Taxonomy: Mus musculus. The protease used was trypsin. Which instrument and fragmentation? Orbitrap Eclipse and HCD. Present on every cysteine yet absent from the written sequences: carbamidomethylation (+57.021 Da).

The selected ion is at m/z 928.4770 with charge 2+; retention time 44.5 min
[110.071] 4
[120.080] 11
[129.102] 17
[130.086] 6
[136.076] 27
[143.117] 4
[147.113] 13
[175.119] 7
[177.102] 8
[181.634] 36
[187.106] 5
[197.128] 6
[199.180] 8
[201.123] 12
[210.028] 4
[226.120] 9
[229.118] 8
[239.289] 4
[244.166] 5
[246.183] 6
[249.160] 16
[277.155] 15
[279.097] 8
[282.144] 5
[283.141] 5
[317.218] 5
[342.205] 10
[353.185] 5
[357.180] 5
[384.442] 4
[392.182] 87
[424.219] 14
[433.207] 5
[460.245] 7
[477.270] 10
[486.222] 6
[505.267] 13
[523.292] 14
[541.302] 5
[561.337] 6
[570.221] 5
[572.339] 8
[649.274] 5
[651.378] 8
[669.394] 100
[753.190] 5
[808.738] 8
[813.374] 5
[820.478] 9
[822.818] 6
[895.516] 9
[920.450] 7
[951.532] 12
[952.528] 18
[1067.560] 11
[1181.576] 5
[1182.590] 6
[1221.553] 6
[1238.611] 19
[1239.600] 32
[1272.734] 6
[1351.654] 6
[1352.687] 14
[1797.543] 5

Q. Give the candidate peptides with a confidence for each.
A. IYDILGDDGPQPPSAAVK
Confidence: very strong

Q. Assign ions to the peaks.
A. y1-H2O 129.10, y1-NH3 130.09, immonium Y 136.08, y1 147.11, DI-CO internal 201.12, PQ internal 226.12, DI internal 229.12, y2 246.18, a2 249.16, b2 277.16, YD internal 279.10, PPS internal 282.14, GPQ internal 283.14, y3 317.22, DIL internal 342.21, PPSA internal 353.19, b3 392.18, PPSAA internal 424.22, a4 477.27, b4 505.27, PPSAAV internal 523.29, y6 572.34, y7-H2O 651.38, y7 669.39, y10 951.53, y12 1181.58, y12 13C 1182.59, y13 1238.61

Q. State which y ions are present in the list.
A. y1, y2, y3, y6, y7, y10, y12 and y13.

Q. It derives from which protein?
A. Erbin (Erbin, Q80TH2), residues 880 to 897.